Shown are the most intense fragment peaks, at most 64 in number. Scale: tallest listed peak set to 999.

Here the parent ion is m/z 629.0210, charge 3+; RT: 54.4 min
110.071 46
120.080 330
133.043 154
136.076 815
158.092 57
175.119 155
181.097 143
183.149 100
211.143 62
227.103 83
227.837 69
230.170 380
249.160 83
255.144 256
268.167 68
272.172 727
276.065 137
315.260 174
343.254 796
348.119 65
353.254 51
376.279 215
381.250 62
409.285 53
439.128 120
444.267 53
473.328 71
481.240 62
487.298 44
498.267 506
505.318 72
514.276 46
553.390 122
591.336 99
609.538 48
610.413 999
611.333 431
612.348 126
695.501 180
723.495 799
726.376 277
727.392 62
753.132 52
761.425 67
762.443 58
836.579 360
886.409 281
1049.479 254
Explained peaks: b4+ 610.413; imm(Y) 136.076; b5+ 723.495; b1+ 343.254; y2+ 272.172; y4+ 498.267; intact tag 230.170; b6+ 836.579; y7+ 886.409; y6+ 726.376; y2-NH3+ 255.144; y8+ 1049.479; a5+ 695.501; a1+ 315.260; y1+ 175.119; imm(C(cam)) 133.043; int. C[+57.0215]D 276.065; b3+ 553.390; int. YC[+57.0215]D 439.128; int. PI-CO 183.149; int. PE 227.103; int. PIG 268.167; int. PIGL 381.250; y4-NH3+ 481.240; int. PI 211.143; y1-NH3+ 158.092
Likeliest peptide: [+229.1629]-IPIGLLYC[+57.0215]DLPEPR
Assignment confidence: 99%
Modified residues: a TMT 6/10/11-plex tag on the N-terminus and carbamidomethylation on C8
Chemical formula: C84[13C]4H142N19[15N]O23S
Cleavages seen: 10 of 13
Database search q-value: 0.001
Taxon: Homo sapiens
Measured neutral mass: 1884.041 Da
Specificity: one end was not made by the enzyme
Stretches of unproven order: P2-I3, D9-L10, P11-E12

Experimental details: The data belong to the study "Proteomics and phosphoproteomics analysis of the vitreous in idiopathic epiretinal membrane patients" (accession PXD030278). The sample was taken from Homo sapiens. Conditions of this sample: material: vitreous humor. Proteolysis was carried out with trypsin. Note that the data were acquired on Orbitrap Exploris 480 with HCD fragmentation.